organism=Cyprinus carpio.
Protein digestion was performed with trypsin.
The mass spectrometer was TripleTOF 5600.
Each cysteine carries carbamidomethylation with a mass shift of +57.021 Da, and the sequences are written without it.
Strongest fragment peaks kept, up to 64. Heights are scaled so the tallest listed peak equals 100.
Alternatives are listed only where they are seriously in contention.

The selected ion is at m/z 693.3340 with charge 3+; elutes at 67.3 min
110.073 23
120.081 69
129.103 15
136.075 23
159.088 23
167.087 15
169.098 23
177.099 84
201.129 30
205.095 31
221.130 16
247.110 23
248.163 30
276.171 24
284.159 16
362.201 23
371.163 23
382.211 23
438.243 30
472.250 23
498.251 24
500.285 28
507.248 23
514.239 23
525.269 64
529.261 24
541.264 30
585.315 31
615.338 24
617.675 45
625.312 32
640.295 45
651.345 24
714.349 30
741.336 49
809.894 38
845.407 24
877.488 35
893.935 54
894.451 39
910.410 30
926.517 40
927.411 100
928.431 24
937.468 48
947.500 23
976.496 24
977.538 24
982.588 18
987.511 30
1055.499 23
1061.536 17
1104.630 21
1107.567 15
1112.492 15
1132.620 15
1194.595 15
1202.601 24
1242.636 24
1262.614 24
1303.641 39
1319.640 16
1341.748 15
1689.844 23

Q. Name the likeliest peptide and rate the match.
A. GFSPADSLTFKWTDYNTK (0.99)

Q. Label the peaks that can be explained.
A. y2 248.163, y3 362.201, y4 525.269, y5 640.295, y6 741.336, y7 927.411, y8 1055.499, y9 1202.601, y10 1303.641, y13++ 809.894, y14 1689.844, y14++ 845.407, y15++ 893.935, y16++ 937.468, b2 205.095, y1-H2O 129.103, y4-H2O 507.248, y7-NH3 910.410, y16-H2O++ 928.431, b12-H2O 1319.640, a2 177.099, internal-PA 169.098, internal-FK 276.171, immonium F 120.081, immonium Y 136.075

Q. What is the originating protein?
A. Ig-like domain-containing protein (A0A8C2AY53), residues 80 to 97 (other genes whose proteins hold it: 6).